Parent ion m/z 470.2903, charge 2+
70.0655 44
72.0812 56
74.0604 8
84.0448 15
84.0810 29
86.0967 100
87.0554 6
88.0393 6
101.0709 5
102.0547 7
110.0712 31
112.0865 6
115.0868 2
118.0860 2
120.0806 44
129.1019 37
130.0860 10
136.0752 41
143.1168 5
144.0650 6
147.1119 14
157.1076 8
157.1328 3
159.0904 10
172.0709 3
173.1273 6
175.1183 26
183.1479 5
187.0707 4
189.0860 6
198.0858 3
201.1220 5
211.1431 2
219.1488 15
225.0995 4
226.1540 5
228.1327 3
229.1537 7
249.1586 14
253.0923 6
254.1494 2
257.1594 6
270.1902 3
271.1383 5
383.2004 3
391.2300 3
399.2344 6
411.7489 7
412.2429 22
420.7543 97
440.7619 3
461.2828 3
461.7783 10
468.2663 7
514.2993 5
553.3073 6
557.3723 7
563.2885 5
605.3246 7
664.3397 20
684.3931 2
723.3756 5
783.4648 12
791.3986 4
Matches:
  RPELGLRV (probable)
Molecular formula: C41H74N14O11; Calculated monoisotopic mass: 938.5661 Da; Share of listed intensity explained: 33%; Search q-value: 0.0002; Taxon: Saccharomyces cerevisiae; Neutral mass: 938.566 Da; Stretches of unproven order: P2-E3, L4-G5, L6-R7
Peak annotations:
70.0655 44 imm P
72.0812 56 imm V
74.0604 8 n/a
84.0448 15 imm E-H2O
84.0810 29 n/a
86.0967 100 imm L/I
87.0554 6 n/a
88.0393 6 n/a
101.0709 5 n/a
102.0547 7 imm E
110.0712 31 n/a
112.0865 6 imm R-NH3
115.0868 2 n/a
118.0860 2 y1
120.0806 44 n/a
129.1019 37 n/a
130.0860 10 n/a
136.0752 41 n/a
143.1168 5 n/a
144.0650 6 n/a
147.1119 14 n/a
157.1076 8 n/a
157.1328 3 n/a
159.0904 10 n/a
172.0709 3 n/a
173.1273 6 n/a
175.1183 26 n/a
183.1479 5 n/a
187.0707 4 n/a
189.0860 6 n/a
198.0858 3 n/a
201.1220 5 n/a
211.1431 2 n/a
219.1488 15 n/a
225.0995 4 n/a
226.1540 5 n/a
228.1327 3 n/a
229.1537 7 n/a
249.1586 14 n/a
253.0923 6 n/a
254.1494 2 n/a
257.1594 6 y2-NH3
270.1902 3 n/a
271.1383 5 n/a
383.2004 3 b3
391.2300 3 n/a
399.2344 6 n/a
411.7489 7 b7^2
412.2429 22 n/a
420.7543 97 n/a
440.7619 3 n/a
461.2828 3 parent-H2O^2
461.7783 10 parent-NH3^2
468.2663 7 n/a
514.2993 5 n/a
553.3073 6 b5
557.3723 7 y5
563.2885 5 n/a
605.3246 7 n/a
664.3397 20 n/a
684.3931 2 n/a
723.3756 5 n/a
783.4648 12 y7
791.3986 4 n/a

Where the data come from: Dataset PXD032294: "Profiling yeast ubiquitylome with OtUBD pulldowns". Origin (species): Saccharomyces cerevisiae. Sample conditions: material: whole cell lysate, affinity pulldown eluate; medium: YPD; time: mid-exponential phase. The digestion used trypsin. The instrument in this experiment was Q Exactive.